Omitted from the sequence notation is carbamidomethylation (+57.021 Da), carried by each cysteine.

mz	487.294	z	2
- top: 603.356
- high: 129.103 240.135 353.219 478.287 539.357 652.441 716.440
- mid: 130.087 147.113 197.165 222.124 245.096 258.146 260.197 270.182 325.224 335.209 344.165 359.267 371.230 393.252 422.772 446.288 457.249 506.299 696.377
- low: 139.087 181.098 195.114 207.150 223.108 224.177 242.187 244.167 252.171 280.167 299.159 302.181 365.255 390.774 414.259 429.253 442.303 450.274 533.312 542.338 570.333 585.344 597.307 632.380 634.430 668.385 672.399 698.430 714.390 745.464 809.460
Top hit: EKLPM[Oxidation]VLK (very strong)
Modifications: oxidation on M5
Formula: C44H80N10O12S
Calculated mass: 972.5678 Da
Explained intensity: 81%
Cleavages seen: 7 of 7
Protein match: Signal peptide peptidase-like 2B (SPPL2B, Q8TCT7)
Organism: Homo sapiens
Order not shown by the fragments: none
What each peak is:
129.103,y1-H2O
130.087,y1-NH3
147.113,y1
240.135,b2-H2O
242.187,y2-H2O
245.096,internal PM[Oxidation]
258.146,b2
260.197,y2
270.182,y5-CH4SO^2+
299.159,b5-H2O^2+
302.181,y5^2+
344.165,internal PM[Oxidation]V
353.219,b3-H2O
359.267,y3
371.230,b3
390.774,y7-CH4SO^2+
414.259,y7-NH3^2+
422.772,y7^2+
442.303,y4-CH4SO
450.274,b4-H2O
457.249,internal LPM[Oxidation]V
478.287,precursor-H2O^2+
506.299,y4
539.357,y5-CH4SO
597.307,b5-H2O
603.356,y5
652.441,y6-CH4SO
696.377,b6-H2O
714.390,b6
716.440,y6
809.460,b7-H2O

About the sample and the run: Sample: Homo sapiens. The proteins underwent trypsin digestion. Precursors were fragmented using HCD.